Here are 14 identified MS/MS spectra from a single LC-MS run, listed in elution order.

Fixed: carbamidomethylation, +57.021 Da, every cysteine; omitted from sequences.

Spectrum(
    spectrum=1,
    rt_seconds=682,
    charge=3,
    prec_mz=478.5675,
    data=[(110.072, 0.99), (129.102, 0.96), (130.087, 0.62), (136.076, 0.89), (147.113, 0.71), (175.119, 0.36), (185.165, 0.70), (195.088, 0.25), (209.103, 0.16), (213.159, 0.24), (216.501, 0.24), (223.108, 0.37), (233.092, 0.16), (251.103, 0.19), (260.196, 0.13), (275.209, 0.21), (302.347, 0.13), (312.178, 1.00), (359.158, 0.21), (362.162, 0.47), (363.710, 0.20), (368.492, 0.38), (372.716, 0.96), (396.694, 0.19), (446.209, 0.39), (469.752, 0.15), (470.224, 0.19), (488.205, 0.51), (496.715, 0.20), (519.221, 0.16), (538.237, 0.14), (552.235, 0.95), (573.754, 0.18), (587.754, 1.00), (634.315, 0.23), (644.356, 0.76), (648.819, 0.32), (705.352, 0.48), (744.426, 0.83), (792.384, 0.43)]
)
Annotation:
* 147.11 = y1
* 260.20 = y2
* 648.82 = y11^2
* 209.10 = b2
* 362.16 = b6^2
* 488.21 = b8^2
* 552.24 = b9^2
* 587.75 = b10^2
* 129.10 = y1-H2O
* 130.09 = y1-NH3
* 538.24 = int REDH
* 110.07 = imm(H)
Matches:
- HANREDHDQAIK [confident, 99%]
Modifications: none; Backbone bonds with an ion: 7 of 11; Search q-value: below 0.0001; Order taken from the database: N3-D6, H7-D8

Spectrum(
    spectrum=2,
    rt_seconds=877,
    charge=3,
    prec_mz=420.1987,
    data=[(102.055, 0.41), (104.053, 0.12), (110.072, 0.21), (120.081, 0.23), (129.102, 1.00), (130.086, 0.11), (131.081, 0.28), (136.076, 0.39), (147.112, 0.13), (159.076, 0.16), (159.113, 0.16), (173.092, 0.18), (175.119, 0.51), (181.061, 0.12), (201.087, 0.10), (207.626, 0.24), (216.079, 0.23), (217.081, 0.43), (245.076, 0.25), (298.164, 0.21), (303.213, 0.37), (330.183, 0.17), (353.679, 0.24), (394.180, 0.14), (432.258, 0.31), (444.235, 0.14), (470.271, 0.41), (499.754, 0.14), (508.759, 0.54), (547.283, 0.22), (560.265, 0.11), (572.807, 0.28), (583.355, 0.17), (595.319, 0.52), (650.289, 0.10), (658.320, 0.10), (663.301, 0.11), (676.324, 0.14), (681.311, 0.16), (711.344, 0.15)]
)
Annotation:
* 175.12 = y1
* 650.29 = y5
* 394.18 = y6^2
* 201.09 = b2
* 173.09 = a2
* 102.06 = imm(E)
* 110.07 = imm(H)
Matches:
- AEVTAHSDCIR [probable, 90%]
Modifications: only the fixed ones; Backbone bonds with an ion: 4 of 10; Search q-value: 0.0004; Order taken from the database: A1-E2, V3-A5, S7-I10
Looks chimeric with: LRAEIEDEKR (3+), giving y2 303.21, y3 432.26, b4 470.27, y4 547.28, b5 583.36, y5 676.32

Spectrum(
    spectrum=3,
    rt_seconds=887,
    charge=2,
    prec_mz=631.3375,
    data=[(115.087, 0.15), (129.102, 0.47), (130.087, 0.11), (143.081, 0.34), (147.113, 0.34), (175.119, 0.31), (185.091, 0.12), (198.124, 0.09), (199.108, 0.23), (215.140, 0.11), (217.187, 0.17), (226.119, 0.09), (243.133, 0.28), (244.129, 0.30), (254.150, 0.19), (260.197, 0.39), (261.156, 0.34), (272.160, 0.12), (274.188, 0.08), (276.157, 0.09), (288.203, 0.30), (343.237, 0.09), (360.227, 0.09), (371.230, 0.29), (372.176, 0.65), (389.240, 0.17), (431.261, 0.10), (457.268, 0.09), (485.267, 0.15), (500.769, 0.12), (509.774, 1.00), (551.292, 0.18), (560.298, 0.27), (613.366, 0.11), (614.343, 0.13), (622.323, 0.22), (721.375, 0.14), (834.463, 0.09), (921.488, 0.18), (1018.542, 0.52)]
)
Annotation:
* 147.11 = y1
* 276.16 = y2
* 721.38 = y6
* 834.46 = y7
* 921.49 = y8
* 1018.54 = y9
* 509.77 = y9^2
* 560.30 = y10^2
* 143.08 = b2
* 244.13 = b3
* 129.10 = y1-H2O
* 130.09 = y1-NH3
* 500.77 = y9-H2O^2
* 551.29 = y10-H2O^2
* 226.12 = b3-H2O
* 115.09 = a2
* 185.09 = int PS
* 199.11 = int TP
Matches:
- AATPSLSEKTEK [confident, 99%]
Modifications: none; Backbone bonds with an ion: 7 of 11; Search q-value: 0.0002; Order taken from the database: S7-T10

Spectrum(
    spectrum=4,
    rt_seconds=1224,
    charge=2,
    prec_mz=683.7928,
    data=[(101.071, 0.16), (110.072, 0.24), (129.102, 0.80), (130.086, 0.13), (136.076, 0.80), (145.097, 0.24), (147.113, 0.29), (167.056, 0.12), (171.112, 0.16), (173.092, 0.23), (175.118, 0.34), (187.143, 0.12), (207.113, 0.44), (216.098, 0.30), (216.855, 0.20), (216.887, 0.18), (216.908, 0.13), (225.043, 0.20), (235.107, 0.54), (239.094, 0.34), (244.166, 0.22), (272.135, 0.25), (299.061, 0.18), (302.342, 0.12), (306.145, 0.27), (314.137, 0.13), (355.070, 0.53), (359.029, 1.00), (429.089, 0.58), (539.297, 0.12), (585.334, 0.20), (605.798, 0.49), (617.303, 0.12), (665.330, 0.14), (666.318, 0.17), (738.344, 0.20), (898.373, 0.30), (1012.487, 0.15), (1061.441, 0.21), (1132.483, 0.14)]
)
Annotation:
* 147.11 = y1
* 738.34 = y7
* 898.37 = y8
* 1061.44 = y9
* 1132.48 = y10
* 235.11 = b2
* 306.15 = b3
* 129.10 = y1-H2O
* 130.09 = y1-NH3
* 207.11 = a2
* 136.08 = imm(Y)
Matches:
- YAAYCMSNSATK [probable, 90%]
Modifications: only the fixed ones; Backbone bonds with an ion: 5 of 11; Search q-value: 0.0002; Order taken from the database: Y1-A2, M6-T11

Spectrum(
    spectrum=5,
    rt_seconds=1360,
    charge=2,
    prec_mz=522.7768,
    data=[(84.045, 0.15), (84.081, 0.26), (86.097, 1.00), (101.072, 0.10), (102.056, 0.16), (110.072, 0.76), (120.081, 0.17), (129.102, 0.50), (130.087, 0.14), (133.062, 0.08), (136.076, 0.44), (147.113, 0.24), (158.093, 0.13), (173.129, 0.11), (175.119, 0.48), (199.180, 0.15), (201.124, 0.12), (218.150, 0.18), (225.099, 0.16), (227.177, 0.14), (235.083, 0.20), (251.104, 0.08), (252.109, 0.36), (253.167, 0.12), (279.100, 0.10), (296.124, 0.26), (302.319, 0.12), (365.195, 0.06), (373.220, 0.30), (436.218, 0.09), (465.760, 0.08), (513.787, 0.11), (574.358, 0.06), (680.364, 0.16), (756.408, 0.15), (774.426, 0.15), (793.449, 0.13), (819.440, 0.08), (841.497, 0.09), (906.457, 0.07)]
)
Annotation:
* 147.11 = y1
* 218.15 = y2
* 680.36 = y6
* 793.45 = y7
* 465.76 = y8^2
* 252.11 = b2
* 365.20 = b3
* 129.10 = y1-H2O
* 130.09 = y1-NH3
* 201.12 = y2-NH3
* 235.08 = b2-NH3
* 84.05 = imm(E-H2O)
* 84.08 = imm(K-NH3)
* 86.10 = imm(L/I)
* 102.06 = imm(E)
* 110.07 = imm(H)
* 120.08 = imm(F)
Matches:
- NHLSVFEAK [confident, 99%]
Modifications: none; Backbone bonds with an ion: 5 of 8; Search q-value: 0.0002; Order taken from the database: S4-E7

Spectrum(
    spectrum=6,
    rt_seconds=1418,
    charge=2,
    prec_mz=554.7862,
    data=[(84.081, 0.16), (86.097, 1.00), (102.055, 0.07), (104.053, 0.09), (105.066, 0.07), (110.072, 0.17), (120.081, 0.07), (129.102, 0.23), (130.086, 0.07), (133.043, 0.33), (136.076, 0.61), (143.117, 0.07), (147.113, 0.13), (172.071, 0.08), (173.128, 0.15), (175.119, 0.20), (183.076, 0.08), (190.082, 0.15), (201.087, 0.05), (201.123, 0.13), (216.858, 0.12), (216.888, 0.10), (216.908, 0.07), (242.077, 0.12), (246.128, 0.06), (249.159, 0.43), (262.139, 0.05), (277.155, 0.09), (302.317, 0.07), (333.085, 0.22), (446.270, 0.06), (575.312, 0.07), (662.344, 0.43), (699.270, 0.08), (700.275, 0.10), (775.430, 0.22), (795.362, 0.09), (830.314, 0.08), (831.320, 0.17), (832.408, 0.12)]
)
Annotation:
* 147.11 = y1
* 795.36 = y7
* 201.12 = b2
* 129.10 = y1-H2O
* 130.09 = y1-NH3
* 173.13 = a2
* 84.08 = imm(K-NH3)
* 86.10 = imm(L/I)
* 133.04 = imm(C(cam))
Matches:
- LSLSSTNVCK [probable, 90%]
Modifications: only the fixed ones; Backbone bonds with an ion: 3 of 9; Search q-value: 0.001; Order taken from the database: L1-S2, S4-C9
Looks chimeric with: DGCLSESALR (2+), giving y1 175.12, b3 333.09, y4 446.27, y5 575.31, y6 662.34, y7 775.43

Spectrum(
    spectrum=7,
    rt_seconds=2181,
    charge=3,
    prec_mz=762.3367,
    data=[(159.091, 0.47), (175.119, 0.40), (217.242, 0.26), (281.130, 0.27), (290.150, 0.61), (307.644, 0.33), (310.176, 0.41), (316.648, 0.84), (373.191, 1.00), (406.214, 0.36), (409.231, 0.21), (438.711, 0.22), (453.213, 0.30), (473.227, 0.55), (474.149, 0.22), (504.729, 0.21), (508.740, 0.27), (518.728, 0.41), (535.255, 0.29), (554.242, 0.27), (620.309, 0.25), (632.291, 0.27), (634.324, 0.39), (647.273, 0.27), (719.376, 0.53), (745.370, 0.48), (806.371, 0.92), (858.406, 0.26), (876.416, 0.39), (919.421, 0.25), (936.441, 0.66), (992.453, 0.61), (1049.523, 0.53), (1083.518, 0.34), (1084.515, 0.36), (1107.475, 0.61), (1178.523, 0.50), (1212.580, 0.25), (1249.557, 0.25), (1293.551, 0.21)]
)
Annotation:
* 406.21 = y3
* 535.26 = y4
* 634.32 = y5
* 806.37 = y7
* 992.45 = y8
* 1249.56 = y11
* 281.13 = b6^2
* 632.29 = b7
* 316.65 = b7^2
* 745.37 = b8
* 373.19 = b8^2
* 876.42 = b9
* 438.71 = b9^2
* 518.73 = b10^2
* 1107.48 = b11
* 554.24 = b11^2
* 1178.52 = b12
* 1293.55 = b13
* 647.27 = b13^2
* 307.64 = b7-H2O^2
* 858.41 = b9-H2O
* 159.09 = imm(W)
Matches:
- HGAGHTALMCAADWGDVECVK [confident, 99%]
Modifications: only the fixed ones; Backbone bonds with an ion: 12 of 20; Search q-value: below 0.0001; Order taken from the database: H1-T6, G15-D16, C19-K21

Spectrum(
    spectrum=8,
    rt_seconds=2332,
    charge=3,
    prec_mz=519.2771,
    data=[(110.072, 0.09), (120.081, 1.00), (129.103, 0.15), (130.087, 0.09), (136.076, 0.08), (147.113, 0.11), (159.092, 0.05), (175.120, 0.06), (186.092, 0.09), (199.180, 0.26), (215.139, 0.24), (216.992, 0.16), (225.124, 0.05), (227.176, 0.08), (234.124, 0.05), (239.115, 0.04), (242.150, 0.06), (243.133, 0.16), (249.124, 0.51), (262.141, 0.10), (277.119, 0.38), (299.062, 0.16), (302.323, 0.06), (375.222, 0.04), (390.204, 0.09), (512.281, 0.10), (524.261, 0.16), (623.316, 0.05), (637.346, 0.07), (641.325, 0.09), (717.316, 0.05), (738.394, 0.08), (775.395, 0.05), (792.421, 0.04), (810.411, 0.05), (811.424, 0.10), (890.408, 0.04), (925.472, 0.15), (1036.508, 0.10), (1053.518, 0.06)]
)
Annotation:
* 147.11 = y1
* 262.14 = y2
* 375.22 = y3
* 512.28 = y4
* 641.33 = y5
* 811.42 = y7
* 925.47 = y8
* 1053.52 = y9
* 277.12 = b2
* 390.20 = b3
* 129.10 = y1-H2O
* 130.09 = y1-NH3
* 623.32 = y5-H2O
* 1036.51 = y9-NH3
* 249.12 = a2
* 199.18 = int LI-CO
* 215.14 = int EL-CO
* 225.12 = int EL-H2O
* 227.18 = int LI
* 242.15 = int IQ
* 243.13 = int EL
* 110.07 = imm(H)
* 120.08 = imm(F)
Matches:
- FELIQNGIEHLDK [confident, 99%]
Modifications: none; Backbone bonds with an ion: 10 of 12; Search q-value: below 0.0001; Order taken from the database: F1-E2, G7-I8

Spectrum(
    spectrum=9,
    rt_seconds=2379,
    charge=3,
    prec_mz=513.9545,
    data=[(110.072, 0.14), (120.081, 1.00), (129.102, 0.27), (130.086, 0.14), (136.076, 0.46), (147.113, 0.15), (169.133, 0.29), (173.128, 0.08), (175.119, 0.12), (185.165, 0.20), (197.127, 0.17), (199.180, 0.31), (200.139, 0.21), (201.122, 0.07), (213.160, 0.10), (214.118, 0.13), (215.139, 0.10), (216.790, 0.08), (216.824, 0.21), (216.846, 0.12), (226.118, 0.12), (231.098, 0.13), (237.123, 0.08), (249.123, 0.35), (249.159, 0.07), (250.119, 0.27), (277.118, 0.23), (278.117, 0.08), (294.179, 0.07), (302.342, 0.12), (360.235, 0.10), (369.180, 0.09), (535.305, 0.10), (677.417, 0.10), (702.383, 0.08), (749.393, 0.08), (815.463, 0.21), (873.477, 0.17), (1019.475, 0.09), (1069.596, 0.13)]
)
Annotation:
* 147.11 = y1
* 360.24 = y3
* 873.48 = y8
* 1069.60 = y10
* 535.31 = y10^2
* 129.10 = y1-H2O
* 130.09 = y1-NH3
* 226.12 = b3-H2O
Matches:
- GSVNIPVGDILDGRK [probable, 90%]
Modifications: none; Backbone bonds with an ion: 4 of 14; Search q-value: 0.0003; Order taken from the database: G1-I5, P6-V7, G8-D12, G13-R14

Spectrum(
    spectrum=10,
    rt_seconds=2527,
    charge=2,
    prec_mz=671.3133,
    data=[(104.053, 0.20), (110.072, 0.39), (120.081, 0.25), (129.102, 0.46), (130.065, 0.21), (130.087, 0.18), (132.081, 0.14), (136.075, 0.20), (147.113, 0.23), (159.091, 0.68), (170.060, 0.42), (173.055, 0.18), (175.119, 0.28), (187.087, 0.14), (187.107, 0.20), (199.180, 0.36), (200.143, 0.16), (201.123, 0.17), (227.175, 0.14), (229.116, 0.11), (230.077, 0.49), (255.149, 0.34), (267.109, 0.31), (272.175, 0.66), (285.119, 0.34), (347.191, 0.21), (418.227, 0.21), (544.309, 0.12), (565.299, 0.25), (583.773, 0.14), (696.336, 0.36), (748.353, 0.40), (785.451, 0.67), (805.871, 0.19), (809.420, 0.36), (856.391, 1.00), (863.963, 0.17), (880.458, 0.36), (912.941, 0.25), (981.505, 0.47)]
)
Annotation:
* 147.11 = y1
* 347.19 = y3
* 418.23 = y4
* 565.30 = y5
* 696.34 = y6
* 809.42 = y7
* 880.46 = y8
* 981.51 = y9
* 173.06 = b2
* 230.08 = b3
* 129.10 = y1-H2O
* 130.09 = y1-NH3
* 104.05 = imm(M)
* 120.08 = imm(F)
Matches:
- GDGMTALMFAAEK [confident, 99%]
Modifications: none; Backbone bonds with an ion: 10 of 12; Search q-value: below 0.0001; Order taken from the database: G1-D2, A11-E12

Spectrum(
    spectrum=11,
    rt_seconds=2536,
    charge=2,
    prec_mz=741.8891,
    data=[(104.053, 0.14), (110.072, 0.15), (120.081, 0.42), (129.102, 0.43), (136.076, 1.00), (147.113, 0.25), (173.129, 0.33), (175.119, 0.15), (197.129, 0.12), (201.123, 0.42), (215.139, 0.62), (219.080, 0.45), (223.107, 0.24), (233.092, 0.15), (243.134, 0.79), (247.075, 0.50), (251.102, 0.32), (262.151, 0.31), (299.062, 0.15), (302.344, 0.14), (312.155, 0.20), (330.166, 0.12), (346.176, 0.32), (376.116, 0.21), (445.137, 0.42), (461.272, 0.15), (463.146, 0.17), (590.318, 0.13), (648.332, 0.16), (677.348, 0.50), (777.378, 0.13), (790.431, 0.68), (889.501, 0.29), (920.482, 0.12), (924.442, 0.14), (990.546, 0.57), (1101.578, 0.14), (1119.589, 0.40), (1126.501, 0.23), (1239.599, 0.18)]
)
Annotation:
* 147.11 = y1
* 461.27 = y4
* 590.32 = y5
* 677.35 = y6
* 790.43 = y7
* 889.50 = y8
* 990.55 = y9
* 1119.59 = y10
* 251.10 = b2
* 129.10 = y1-H2O
* 1101.58 = y10-H2O
* 233.09 = b2-H2O
* 346.18 = b3-H2O
* 223.11 = a2
* 173.13 = int SI-CO
* 201.12 = int SI
* 215.14 = int IE-CO
* 243.13 = int IE
* 312.16 = int SIE-H2O
* 330.17 = int SIE
* 136.08 = imm(Y)
Matches:
- YSIETVLSENSIK [confident, 99%]
Modifications: none; Backbone bonds with an ion: 9 of 12; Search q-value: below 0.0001; Order taken from the database: Y1-S2, N10-I12

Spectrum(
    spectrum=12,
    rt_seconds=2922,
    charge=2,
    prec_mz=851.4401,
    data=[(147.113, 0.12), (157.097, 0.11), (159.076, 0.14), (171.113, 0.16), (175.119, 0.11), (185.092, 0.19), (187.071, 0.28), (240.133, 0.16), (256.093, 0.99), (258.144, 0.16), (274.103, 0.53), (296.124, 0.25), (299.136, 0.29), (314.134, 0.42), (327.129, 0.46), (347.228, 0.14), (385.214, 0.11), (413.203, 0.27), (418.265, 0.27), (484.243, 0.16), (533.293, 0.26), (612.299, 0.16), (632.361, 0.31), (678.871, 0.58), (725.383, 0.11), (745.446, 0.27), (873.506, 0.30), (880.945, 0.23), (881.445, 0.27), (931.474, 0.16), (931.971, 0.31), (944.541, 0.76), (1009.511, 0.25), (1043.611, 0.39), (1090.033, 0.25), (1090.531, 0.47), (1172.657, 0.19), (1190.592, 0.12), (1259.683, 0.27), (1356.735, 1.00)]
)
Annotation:
* 147.11 = y1
* 347.23 = y3
* 418.27 = y4
* 533.29 = y5
* 632.36 = y6
* 745.45 = y7
* 873.51 = y8
* 944.54 = y9
* 1043.61 = y10
* 1172.66 = y11
* 1259.68 = y12
* 1356.74 = y13
* 678.87 = y13^2
* 187.07 = b2
* 274.10 = b3
* 256.09 = b3-H2O
* 327.13 = b4-H2O
* 159.08 = a2
* 157.10 = int PS-CO
* 171.11 = int VA
* 185.09 = int PS
* 296.12 = int PSE-H2O
* 314.13 = int PSE
* 413.20 = int PSEV
* 484.24 = int PSEVA
* 612.30 = int PSEVAQ
Matches:
- ADSAPSEVAQIVDASLK as its M+1 isotope [probable, 90%]
Modifications: none; Backbone bonds with an ion: 14 of 16; Order taken from the database: A1-D2, S15-L16

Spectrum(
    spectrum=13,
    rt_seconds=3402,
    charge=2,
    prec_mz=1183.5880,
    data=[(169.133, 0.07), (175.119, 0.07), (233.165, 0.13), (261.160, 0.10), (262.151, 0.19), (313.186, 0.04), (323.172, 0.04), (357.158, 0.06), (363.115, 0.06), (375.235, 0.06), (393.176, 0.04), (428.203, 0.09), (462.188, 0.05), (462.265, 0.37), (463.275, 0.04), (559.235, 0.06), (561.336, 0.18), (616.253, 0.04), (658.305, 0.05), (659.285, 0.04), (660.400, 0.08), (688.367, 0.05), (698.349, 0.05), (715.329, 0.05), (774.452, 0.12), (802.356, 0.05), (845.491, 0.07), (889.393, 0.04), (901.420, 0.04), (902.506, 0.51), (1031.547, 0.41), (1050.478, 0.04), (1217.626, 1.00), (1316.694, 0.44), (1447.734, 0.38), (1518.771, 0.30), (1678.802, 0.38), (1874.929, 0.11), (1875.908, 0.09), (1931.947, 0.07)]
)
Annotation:
* 175.12 = y1
* 262.15 = y2
* 375.24 = y3
* 462.27 = y4
* 561.34 = y5
* 660.40 = y6
* 774.45 = y7
* 845.49 = y8
* 902.51 = y9
* 1031.55 = y10
* 1217.63 = y11
* 1316.69 = y12
* 1447.73 = y13
* 1518.77 = y14
* 1678.80 = y15
* 1874.93 = y17
* 1931.95 = y18
* 261.16 = b2
* 688.37 = b7
* 1050.48 = b10
* 901.42 = b9-H2O
* 233.17 = a2
* 313.19 = int NVV
* 357.16 = int PVC
* 363.12 = int CAM
* 559.24 = int PVCAM
* 658.31 = int PVCAMV
Matches:
- FLSSGPVCAMVWEGANVVSISR [confident, 99%]
Modifications: only the fixed ones; Backbone bonds with an ion: 18 of 21; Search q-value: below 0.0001; Order taken from the database: F1-L2, P6-V7

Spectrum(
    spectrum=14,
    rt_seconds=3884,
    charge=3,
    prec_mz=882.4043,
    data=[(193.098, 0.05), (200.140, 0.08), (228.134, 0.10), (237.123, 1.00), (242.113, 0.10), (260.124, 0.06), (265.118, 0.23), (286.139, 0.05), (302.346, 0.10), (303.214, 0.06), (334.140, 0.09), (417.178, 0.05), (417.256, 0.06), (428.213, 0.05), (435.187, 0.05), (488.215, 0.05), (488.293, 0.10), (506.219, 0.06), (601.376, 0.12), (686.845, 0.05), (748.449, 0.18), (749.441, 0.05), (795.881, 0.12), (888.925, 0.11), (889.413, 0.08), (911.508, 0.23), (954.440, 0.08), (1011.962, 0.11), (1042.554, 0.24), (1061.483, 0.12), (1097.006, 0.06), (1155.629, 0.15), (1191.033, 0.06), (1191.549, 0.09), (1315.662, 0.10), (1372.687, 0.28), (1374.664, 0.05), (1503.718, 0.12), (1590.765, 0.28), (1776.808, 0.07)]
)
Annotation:
* 303.21 = y2
* 417.26 = y3
* 488.29 = y4
* 601.38 = y5
* 748.45 = y6
* 911.51 = y7
* 1042.55 = y8
* 1155.63 = y9
* 1315.66 = y10
* 1372.69 = y11
* 686.85 = y11^2
* 1503.72 = y12
* 1590.77 = y13
* 795.88 = y13^2
* 1776.81 = y14
* 888.93 = y14^2
* 954.44 = y15^2
* 1011.96 = y16^2
* 1061.48 = y17^2
* 1097.01 = y18^2
* 1191.03 = y20^2
* 265.12 = b2
* 334.14 = b3-H2O
* 435.19 = b4-H2O
* 506.22 = b5-H2O
* 237.12 = a2
* 242.11 = int STA-H2O
* 260.12 = int STA
* 286.14 = int AVD
* 417.18 = int AVDM
Matches:
- TYSTAVDMWSMGCIMYFLANKR [confident, 99%]
Modifications: only the fixed ones; Backbone bonds with an ion: 18 of 21; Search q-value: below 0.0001; Order taken from the database: T1-Y2, S3-T4, K21-R22

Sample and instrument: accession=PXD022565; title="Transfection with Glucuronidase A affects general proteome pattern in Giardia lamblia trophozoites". The sample analysed here came from Giardia duodenalis assemblage B. Trophozoite pellets lysed in 8 M urea, reduced, alkylated, acetone precipitated, trypsin digested; 500 ng injected in triplicate on EASY-nLC 1000 C18 60 min gradient, Q Exactive HF, top-15 data-dependent acquisition. Proteolysis: trypsin. Setup: Q Exactive HF, HCD.